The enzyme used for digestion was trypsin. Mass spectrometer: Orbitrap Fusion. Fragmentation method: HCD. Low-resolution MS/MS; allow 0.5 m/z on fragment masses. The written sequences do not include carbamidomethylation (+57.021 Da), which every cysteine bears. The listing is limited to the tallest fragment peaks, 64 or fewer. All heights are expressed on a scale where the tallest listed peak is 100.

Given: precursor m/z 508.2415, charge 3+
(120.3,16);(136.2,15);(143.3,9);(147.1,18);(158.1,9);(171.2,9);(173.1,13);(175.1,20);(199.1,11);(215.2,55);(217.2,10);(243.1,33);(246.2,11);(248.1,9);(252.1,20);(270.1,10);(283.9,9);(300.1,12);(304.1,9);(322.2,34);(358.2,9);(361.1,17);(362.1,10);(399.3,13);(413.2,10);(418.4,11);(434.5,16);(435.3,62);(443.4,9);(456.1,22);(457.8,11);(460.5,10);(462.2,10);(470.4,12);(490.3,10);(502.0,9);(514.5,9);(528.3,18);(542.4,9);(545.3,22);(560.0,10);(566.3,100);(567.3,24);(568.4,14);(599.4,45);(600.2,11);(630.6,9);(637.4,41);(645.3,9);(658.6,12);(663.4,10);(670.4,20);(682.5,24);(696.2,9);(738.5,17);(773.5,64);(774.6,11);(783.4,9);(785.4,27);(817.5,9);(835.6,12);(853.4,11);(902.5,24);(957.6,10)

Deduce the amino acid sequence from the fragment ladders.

The precursor at m/z 508.2415, charge 3+, has a neutral mass of 1521.703 Da.

Beginning at water plus a proton (19.018), read the y ions from the C-terminus:
y1 175.1: +156.1 = R
y2 322.2: +147.1 = F
y3 435.3: +113.1 = L/I
y4 566.3: +131.0 = M
y5 637.4: +71.1 = A
y6 738.5: +101.1 = T
y7 853.4: +114.9 = D
From the final y ion to the whole peptide (MH+): 669.3 = a stretch that the mass alone does not identify

b ions read from the N-terminal end; the starting point is a proton (1.007):
b2 252.1: +251.1 = perhaps H + N (order unknown)
b3 399.3: +147.2 = F
b4 528.3: +129.0 = E
b5 599.4: +71.1 = A
b6 670.4: +71.0 = A
b7 785.4: +115.0 = D

What the steps support is [gap 251.1]FEAADTAMLFR; they leave the rest open. L = Leu or Ile.

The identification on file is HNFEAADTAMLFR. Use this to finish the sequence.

251.1: HN, 251.102 by calculation
The whole peptide comes to 1521.703 Da, against 1521.703 measured.

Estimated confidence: 0.99
Fragment annotation:
175.1,y1
252.1,b2
283.9,y4++
300.1,b5++
322.2,y2
399.3,b3
435.3,y3
470.4,b9-H2O++
528.3,b4
566.3,y4
567.3,y4 isotope
599.4,b5
600.2,b5 isotope
637.4,y5
670.4,b6
738.5,y6
785.4,b7
853.4,y7